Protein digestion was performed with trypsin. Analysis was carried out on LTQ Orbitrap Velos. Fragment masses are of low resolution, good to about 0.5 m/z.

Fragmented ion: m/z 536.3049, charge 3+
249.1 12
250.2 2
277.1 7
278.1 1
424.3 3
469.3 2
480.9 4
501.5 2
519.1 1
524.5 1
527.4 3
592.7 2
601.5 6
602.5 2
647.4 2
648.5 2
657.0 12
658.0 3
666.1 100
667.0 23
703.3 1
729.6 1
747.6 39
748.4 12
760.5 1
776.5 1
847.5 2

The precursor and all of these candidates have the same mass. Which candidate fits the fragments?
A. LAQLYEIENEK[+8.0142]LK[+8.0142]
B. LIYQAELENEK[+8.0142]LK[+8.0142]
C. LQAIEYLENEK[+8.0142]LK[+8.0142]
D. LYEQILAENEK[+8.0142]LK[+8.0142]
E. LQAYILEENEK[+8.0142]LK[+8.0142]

Answer: D
Count the b and y ions that match: 3 for A, 3 for B, 3 for C, 10 for D and 3 for E.

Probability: 99%
Fragment ions: y6 (776.5), y7 (847.5), y7++ (424.3), y10++ (601.5), y11++ (666.1), y12++ (747.6), b2 (277.1), y11-H2O++ (657.0), a2 (249.1)